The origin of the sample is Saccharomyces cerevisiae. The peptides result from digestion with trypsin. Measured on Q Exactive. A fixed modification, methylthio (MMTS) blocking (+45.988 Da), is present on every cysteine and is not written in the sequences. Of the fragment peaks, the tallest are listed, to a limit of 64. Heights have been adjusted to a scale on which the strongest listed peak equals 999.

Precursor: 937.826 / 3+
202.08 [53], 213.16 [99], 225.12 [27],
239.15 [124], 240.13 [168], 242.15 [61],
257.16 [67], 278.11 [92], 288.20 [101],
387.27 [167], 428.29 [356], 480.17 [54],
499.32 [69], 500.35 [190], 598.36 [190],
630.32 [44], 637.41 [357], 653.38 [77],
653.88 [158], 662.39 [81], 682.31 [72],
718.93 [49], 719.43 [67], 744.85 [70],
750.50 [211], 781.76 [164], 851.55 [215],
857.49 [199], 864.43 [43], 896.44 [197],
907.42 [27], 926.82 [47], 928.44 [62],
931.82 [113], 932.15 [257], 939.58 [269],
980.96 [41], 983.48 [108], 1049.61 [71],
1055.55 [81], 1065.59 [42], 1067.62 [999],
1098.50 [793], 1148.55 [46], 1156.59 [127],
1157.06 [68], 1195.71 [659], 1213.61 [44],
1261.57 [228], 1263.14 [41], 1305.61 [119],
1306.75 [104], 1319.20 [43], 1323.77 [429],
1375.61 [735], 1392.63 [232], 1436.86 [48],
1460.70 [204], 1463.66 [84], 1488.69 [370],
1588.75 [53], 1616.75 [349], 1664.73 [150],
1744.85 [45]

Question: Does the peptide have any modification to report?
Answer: Yes, specifically cyclisation to pyroglutamate on the N-terminus.

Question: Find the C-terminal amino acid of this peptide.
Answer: Arginine (R).

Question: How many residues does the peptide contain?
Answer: Its length is 24 residues.

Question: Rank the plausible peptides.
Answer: [Gln->pyro-Glu]-QLEDGRTLSDYNIQKESTLHLVLR [99%]

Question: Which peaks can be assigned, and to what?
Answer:
LV internal: 213.16
b2: 225.12
IQ internal: 242.15
QK internal: 257.16
YN internal: 278.11
y2: 288.20
y3: 387.27
SDYN internal: 480.17
y4: 500.35
y10++: 598.36
y5: 637.41
y11-H2O++: 653.38
y11-NH3++: 653.88
y11++: 662.39
b6: 682.31
y12++: 718.93
y12++ iso1: 719.43
b13++: 744.85
y6: 750.50
y7: 851.55
y14++: 857.49
b8: 896.44
b16-H2O++: 928.44
p-H2O+++: 931.82
p-NH3+++: 932.15
b17++: 980.96
b9: 983.48
y9-H2O: 1049.61
y9: 1067.62
b10: 1098.50
y10: 1195.71
b11: 1261.57
y11-NH3: 1306.75
y11: 1323.77
b12: 1375.61
y12: 1436.86
a13: 1460.70
b13: 1488.69
a14: 1588.75
b14: 1616.75
b15: 1744.85

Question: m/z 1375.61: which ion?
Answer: At m/z 1375.61 the ion is b12, which denotes the first 12 residues (QLEDGRTLSDYN), charge 1+.

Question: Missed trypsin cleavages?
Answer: Count: 2. Location: after R6 and K15.

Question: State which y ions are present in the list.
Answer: y2, y3, y4, y5, y6, y7, y9, y10, y11, y12 and y14.

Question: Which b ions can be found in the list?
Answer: b2, b6, b8, b9, b10, b11, b12, b13, b14, b15 and b17.